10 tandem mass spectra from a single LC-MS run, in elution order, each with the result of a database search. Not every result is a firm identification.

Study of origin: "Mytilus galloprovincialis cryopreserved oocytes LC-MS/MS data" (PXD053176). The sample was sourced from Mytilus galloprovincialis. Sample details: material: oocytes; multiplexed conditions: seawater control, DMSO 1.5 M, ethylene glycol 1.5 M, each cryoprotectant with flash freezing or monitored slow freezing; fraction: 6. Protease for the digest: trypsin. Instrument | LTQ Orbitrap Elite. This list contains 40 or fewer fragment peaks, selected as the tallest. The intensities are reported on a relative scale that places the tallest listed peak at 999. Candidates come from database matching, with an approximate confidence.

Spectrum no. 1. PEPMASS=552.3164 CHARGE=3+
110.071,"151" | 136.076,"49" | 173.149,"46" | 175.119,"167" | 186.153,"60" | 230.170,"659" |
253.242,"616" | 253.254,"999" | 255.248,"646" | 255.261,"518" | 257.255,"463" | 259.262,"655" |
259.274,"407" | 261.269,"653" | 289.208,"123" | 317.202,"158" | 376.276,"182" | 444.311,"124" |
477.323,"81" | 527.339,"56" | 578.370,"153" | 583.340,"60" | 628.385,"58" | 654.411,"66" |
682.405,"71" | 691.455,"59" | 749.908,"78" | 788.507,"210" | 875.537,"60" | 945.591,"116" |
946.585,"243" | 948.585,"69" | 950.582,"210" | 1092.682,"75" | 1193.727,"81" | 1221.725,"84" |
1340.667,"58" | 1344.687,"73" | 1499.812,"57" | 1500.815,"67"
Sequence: [TMT6plex]-K[TMT6plex]IYTQEMQR
Probability: 50%
Assignments: 136.08 is Imm-Y, 175.12 is y1, 230.17 is whole tag, 1092.68 is b5, 1193.73 is a6, 1221.73 is b6

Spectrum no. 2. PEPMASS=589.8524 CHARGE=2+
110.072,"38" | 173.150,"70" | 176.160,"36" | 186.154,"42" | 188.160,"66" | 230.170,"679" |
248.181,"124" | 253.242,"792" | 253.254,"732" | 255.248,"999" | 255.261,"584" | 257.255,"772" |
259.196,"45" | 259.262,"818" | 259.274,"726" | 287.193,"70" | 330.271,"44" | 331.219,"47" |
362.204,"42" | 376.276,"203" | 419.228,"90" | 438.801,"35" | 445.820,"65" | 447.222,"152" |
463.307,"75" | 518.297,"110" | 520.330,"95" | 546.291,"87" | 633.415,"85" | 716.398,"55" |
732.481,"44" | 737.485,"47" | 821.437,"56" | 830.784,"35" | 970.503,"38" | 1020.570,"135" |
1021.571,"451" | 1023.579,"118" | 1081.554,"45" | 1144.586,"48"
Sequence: [TMT6plex]-GC[Carbamidomethyl]VLGSK[TMT6plex]
Probability: 90%
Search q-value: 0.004; Protein match: Uncharacterized protein (MGAL_10B067938, A0A8B6DQ92)
Assignments: 230.17 is whole tag, 259.20 is a1, 287.19 is b1, 376.28 is y1, 419.23 is a2, 447.22 is b2, 463.31 is y2, 518.30 is a3, 520.33 is y3, 546.29 is b3, 633.42 is y4, 716.40 is b5, 732.48 is y5

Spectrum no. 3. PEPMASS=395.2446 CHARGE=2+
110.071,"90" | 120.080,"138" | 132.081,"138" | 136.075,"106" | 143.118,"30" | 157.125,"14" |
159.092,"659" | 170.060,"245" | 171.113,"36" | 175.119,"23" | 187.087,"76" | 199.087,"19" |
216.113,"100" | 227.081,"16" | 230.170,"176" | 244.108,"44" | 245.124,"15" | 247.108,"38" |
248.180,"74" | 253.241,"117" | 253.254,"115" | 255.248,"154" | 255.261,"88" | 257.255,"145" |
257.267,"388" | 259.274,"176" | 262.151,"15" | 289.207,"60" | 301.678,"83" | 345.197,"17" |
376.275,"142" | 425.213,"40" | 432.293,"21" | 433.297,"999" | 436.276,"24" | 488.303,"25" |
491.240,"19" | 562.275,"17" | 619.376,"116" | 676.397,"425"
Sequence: no reliable match

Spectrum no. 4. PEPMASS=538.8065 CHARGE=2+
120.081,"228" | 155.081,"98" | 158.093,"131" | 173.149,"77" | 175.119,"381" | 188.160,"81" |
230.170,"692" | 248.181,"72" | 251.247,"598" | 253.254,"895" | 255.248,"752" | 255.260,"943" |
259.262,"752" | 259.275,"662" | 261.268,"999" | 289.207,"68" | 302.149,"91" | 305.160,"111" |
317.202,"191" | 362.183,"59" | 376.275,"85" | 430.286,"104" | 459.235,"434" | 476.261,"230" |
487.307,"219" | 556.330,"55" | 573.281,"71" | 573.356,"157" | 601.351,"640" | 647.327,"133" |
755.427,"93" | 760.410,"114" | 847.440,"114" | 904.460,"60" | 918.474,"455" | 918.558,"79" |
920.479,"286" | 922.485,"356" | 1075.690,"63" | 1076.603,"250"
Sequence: [TMT6plex]-SIGNPGFR
Probability: 95%
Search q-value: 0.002; Protein match: alpha-1,2-Mannosidase (MGAL_10B083154, A0A8B6FRB4)
Assignments: 120.08 is Imm-F, 158.09 is y1-NH3, 175.12 is y1, 230.17 is whole tag, 289.21 is a1, 302.15 is int PGF, 305.16 is y2-NH3, 317.20 is b1, 362.18 is y3-NH3, 430.29 is b2, 459.24 is y4-NH3, 476.26 is y4, 487.31 is b3, 573.28 is y5-NH3, 573.36 is a4, 601.35 is b4, 647.33 is y6, 755.43 is b6, 760.41 is y7, 1076.60 is parent

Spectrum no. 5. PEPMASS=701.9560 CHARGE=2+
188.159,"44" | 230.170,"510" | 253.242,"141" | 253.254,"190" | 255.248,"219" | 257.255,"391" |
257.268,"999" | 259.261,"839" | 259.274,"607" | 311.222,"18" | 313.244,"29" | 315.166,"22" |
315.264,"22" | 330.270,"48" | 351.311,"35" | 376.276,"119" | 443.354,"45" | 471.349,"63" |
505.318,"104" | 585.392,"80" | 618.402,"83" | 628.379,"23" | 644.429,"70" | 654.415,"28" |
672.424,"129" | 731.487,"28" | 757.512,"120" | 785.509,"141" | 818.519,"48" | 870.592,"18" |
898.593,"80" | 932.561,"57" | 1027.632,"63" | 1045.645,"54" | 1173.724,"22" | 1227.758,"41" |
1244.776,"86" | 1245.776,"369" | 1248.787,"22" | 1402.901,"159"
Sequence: [TMT6plex]-VVLMLLEK[TMT6plex]
Probability: 35%
Assignments: 230.17 is whole tag, 376.28 is y1, 505.32 is y2, 618.40 is y3, 654.42 is b4-H2O, 672.42 is b4, 731.49 is y4, 757.51 is a5, 785.51 is b5, 898.59 is b6, 1027.63 is b7, 1402.90 is parent

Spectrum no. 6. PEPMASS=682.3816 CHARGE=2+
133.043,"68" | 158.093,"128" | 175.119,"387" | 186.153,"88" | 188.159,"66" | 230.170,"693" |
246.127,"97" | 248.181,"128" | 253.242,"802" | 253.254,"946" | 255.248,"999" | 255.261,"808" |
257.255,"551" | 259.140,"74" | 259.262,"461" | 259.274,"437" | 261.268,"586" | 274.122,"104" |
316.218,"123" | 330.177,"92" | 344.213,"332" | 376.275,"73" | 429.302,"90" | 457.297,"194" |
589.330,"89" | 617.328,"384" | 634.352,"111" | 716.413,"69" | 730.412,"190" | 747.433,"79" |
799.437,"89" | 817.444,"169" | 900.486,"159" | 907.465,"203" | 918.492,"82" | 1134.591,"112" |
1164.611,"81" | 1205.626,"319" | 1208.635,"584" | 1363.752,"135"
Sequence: no confident match

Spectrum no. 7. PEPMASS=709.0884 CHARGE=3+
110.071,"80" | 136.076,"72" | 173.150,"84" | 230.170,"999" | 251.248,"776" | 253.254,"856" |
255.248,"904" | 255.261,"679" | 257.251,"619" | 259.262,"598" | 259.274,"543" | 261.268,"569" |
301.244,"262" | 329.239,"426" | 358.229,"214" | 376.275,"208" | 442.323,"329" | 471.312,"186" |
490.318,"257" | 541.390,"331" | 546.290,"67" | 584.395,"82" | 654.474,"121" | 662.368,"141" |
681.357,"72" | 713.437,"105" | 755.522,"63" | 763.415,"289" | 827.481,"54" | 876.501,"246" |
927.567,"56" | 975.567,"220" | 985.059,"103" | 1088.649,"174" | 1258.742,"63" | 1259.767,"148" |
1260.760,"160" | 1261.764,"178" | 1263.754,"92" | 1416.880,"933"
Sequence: [TMT6plex]-QLIENYSDSIK[TMT6plex]K[TMT6plex]
Probability: 85%
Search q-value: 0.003; Protein match: FAM20 C-terminal domain-containing protein (MGAL_10B039958, A0A8B6DT47)
Assignments: 136.08 is Imm-Y, 230.17 is whole tag, 358.23 is b1, 376.28 is y1, 471.31 is b2, 584.40 is b3, 713.44 is b4, 827.48 is b5
Looks chimeric with: [TMT6plex]-VIVITGDNK[TMT6plex] [z=2] - 442.32 is b2, 490.32 is y2, 541.39 is b3, 654.47 is b4, 662.37 is y4, 755.52 is b5, 763.42 is y5, 876.50 is y6, 927.57 is b7, 975.57 is y7, 1088.65 is y8

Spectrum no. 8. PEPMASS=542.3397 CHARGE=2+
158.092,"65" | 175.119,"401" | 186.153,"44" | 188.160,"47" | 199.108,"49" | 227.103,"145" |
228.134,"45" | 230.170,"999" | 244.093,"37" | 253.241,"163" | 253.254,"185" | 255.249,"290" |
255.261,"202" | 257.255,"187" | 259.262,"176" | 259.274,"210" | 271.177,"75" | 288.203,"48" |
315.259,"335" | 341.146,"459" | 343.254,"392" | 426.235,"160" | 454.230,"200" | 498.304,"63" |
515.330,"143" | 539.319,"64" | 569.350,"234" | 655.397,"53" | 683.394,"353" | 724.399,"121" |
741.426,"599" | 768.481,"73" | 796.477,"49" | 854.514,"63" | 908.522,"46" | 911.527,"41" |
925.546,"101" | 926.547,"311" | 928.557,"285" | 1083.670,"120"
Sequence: [TMT6plex]-IPENLLR
Probability: 85%
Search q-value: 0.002; Protein match: Vitellogenin (MGAL_10B083961, A0A8B6F3S5)
Assignments: 158.09 is y1-NH3, 175.12 is y1, 230.17 is whole tag, 271.18 is y2-NH3, 288.20 is y2, 315.26 is a1, 341.15 is int PEN, 343.25 is b1, 454.23 is int PENL, 498.30 is y4-NH3, 515.33 is y4, 569.35 is b3, 655.40 is a4, 683.39 is b4, 724.40 is y6-NH3, 741.43 is y6, 768.48 is a5, 796.48 is b5, 1083.67 is parent

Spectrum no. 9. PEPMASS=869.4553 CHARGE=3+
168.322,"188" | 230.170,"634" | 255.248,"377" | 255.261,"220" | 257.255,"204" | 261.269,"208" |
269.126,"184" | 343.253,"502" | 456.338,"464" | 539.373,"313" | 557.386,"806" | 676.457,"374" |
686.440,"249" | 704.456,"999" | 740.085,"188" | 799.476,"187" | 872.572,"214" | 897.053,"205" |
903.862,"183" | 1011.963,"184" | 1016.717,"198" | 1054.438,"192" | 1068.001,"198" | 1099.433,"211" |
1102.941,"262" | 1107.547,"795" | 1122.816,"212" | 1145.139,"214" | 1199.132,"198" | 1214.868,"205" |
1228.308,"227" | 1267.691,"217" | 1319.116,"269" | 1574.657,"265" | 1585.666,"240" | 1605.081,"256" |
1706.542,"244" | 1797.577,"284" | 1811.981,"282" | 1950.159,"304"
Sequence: [TMT6plex]-LITFPVPGNDDTPATVQLYC[Carbamidomethyl]R
Probability: 90%
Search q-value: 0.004; Protein match: Small ribosomal subunit protein uS2m (MGAL_10B036326, A0A8B6HTW9)
Assignments: 230.17 is whole tag, 269.13 is int PGN, 343.25 is b1, 456.34 is b2, 539.37 is b3-H2O, 557.39 is b3, 676.46 is a4, 686.44 is b4-H2O, 704.46 is b4, 1107.55 is y9

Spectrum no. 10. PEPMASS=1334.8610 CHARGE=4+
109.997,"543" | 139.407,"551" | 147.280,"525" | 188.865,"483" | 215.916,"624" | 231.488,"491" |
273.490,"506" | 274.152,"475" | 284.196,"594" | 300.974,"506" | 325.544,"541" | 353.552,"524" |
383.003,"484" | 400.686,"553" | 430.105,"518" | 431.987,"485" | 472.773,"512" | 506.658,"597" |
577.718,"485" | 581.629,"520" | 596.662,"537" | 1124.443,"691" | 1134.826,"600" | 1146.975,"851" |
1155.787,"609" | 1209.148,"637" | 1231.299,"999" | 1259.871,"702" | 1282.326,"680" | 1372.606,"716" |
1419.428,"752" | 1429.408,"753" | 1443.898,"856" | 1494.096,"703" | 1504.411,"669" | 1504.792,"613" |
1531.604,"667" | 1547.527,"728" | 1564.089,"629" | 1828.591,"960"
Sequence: no peptide assigned